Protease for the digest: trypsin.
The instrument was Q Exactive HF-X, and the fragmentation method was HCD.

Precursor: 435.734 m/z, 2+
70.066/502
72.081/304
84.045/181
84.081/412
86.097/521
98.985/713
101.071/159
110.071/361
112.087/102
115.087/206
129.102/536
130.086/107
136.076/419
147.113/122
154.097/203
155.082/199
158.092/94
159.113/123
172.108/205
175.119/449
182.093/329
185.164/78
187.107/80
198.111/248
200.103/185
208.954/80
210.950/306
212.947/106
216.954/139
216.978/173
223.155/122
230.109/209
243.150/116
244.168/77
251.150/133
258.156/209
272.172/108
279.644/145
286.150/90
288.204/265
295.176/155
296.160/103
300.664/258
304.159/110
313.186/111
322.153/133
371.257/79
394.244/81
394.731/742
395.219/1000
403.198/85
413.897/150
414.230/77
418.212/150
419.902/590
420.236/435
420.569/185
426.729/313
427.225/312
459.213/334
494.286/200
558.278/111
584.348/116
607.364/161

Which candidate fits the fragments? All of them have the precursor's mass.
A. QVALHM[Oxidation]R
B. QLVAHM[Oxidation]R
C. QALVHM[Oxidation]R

Final answer: C, QALVHM[Oxidation]R. Matched fragment ions of the b and y series: 3 for A, 3 for B and 7 for C.

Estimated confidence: 99%
Peak labels: 86.097 [Imm-L/I]; 175.119 [y1+]; 110.071 [Imm-H]; 459.213 [y3+]; 182.093 [b2-H2O+]; 426.729 [precursor-H2O++]; 427.225 [precursor-NH3++]; 72.081 [Imm-V]; 258.156 [y2-CH4SO+]; 172.108 [a2+]; 494.286 [y4-CH4SO+]; 200.103 [b2+]; 84.045 [Imm-Q-NH3]; 607.364 [y5-CH4SO+]; 101.071 [a1+]; 295.176 [b3-H2O+]; 279.644 [y4++]; 322.153 [y2+]; 313.186 [b3+]; 558.278 [y4+]; 296.160 [b3-NH3+]; 112.087 [Imm-R-NH3]; 158.092 [y1-NH3+]; 394.244 [b4-H2O+]